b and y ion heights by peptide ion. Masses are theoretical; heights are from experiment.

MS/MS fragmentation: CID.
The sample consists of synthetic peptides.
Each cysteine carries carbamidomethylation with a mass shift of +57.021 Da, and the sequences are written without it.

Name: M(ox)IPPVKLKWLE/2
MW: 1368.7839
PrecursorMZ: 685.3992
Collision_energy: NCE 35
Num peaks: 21
261.145 4 y2
341.701 4 b6++
358.180 11 b3
408.753 3 y6++
447.224 4 y3
455.232 9 b4
458.287 2 y7++
462.291 1 b8++
506.813 53 y8++
554.301 9 b5
555.331 11 b9++
575.319 6 y4
611.882 20 y10++
688.403 1 y5
795.480 5 b7
816.498 8 y6
915.566 5 y7
923.575 12 b8
1012.619 100 y8
1109.672 4 y9
1222.756 1 y10

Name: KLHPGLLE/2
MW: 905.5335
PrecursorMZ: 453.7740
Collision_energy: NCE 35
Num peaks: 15
148.060 10 y1
242.186 9 b2
261.145 17 y2
323.705 5 b6++
374.229 1 y3
379.245 77 b3
380.247 80 b7++
389.727 3 y7++
431.250 5 y4
528.303 100 y5
533.319 2 b5
646.404 22 b6
665.362 10 y6
759.488 26 b7
778.446 4 y7

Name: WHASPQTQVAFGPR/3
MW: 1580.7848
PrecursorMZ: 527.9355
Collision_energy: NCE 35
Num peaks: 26
272.172 7 y2
274.153 2 y5++
324.146 12 b2
329.193 41 y3
354.167 10 b6++
387.716 7 y7++
395.183 7 b3
404.690 8 b7++
438.240 19 y8++
468.720 29 b8++
476.262 54 y4
482.215 7 b4
502.270 3 y9++
518.254 69 b9++
547.299 100 y5
550.796 7 y10++
553.773 42 b10++
627.307 68 b11++
629.831 2 y12++
646.367 41 y6
655.817 15 b12++
707.326 14 b6
774.426 8 y7
808.374 3 b7
875.473 7 y8
936.432 5 b8

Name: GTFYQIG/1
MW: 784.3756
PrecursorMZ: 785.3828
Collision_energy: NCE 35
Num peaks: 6
317.182 2 y3
469.208 5 b4
480.245 3 y4
597.267 25 b5
627.314 2 y5
710.351 100 b6

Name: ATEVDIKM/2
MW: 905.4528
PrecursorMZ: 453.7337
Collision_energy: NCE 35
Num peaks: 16
150.058 12 y1
173.092 39 b2
278.153 20 y2
302.135 20 b3
303.170 3 y5++
367.691 9 y6++
379.208 12 b7++
391.237 30 y3
401.203 14 b4
418.215 2 y7++
506.264 26 y4
516.230 19 b5
605.333 39 y5
629.314 26 b6
734.375 100 y6
757.409 20 b7